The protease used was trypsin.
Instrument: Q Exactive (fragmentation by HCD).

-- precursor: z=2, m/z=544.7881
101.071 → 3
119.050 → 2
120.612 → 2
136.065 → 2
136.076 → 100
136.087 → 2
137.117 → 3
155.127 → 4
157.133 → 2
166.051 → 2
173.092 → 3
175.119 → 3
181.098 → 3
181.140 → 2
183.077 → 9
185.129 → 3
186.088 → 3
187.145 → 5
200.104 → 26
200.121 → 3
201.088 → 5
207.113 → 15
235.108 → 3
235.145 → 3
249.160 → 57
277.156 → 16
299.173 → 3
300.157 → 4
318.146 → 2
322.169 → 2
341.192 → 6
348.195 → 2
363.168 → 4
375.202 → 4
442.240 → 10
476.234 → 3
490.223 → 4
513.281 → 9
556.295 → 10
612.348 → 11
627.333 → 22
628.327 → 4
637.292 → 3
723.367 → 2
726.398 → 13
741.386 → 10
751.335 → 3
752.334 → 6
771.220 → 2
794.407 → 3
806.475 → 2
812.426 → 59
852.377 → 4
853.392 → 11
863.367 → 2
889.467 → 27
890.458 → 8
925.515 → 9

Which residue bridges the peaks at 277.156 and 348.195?
The gap comes to 71.039. The residue that fits is alanine (A), residue mass 71.037.

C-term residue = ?
K, lysine.

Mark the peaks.
136.076 imm(Y)
137.117 y1-H2O
155.127 y1
157.133 int(LA-CO)
173.092 int(AT)
183.077 int(AE-H2O)
185.129 int(LA)
201.088 int(AE)
249.160 a2
277.156 b2
300.157 int(AEV)
341.192 y3
348.195 b3
442.240 y4
513.281 y5
612.348 y6
723.367 y7-H2O
741.386 y7
794.407 y8-H2O
812.426 y8
925.515 y9

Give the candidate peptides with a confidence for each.
YLAEVATGEK(+8.01)
Confidence: almost certain

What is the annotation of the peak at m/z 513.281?
Ion: y5. m/z: 513.281. Corresponds to the last 5 residues (ATGEK), charge 1+.